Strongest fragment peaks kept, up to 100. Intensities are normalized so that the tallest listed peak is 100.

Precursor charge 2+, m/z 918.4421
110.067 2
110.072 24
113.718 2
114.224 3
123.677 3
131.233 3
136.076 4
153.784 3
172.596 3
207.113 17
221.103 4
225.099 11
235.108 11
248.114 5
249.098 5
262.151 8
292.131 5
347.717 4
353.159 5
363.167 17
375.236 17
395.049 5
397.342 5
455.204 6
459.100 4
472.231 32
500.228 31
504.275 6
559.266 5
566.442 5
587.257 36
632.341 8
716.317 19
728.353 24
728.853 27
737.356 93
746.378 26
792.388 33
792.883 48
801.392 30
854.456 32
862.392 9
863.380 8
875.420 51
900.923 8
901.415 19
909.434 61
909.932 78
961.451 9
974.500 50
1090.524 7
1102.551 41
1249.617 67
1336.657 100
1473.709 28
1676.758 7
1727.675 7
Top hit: AYQHSFQVENQELSR
Reliability: very strong
Chemical formula: C79H118N24O27 | Calculated mass: 1834.8598 Da | Intensity explained: 87% | Protein match: G-protein coupled receptor family C group 5 member D (GPRC5D, Q9NZD1) | Position in protein: 284-298
Assignments: 110.072 = imm H | 136.076 = imm Y | 207.113 = a2 | 225.099 = internal-HS | 235.108 = b2 | 262.151 = y2 | 292.131 = internal-YQ | 353.159 = internal-QHS | 363.167 = b3 | 375.236 = y3 | 472.231 = b8-H2O(2+) | 500.228 = b4 | 504.275 = y4 | 559.266 = a5 | 587.257 = b5 | 632.341 = y5 | 716.317 = b6-H2O | 728.353 = y12-H2O(2+) | 728.853 = y12-NH3(2+) | 737.356 = y12(2+) | 746.378 = y6 | 792.388 = y13-H2O(2+) | 792.883 = y13-NH3(2+) | 801.392 = y13(2+) | 862.392 = b7 | 875.420 = y7 | 909.434 = precursor-H2O(2+) | 909.932 = precursor-NH3(2+) | 961.451 = b8 | 974.500 = y8 | 1102.551 = y9 | 1249.617 = y10 | 1336.657 = y11 | 1473.709 = y12

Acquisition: The sample was obtained from Homo sapiens. The data were collected using HCD fragmentation.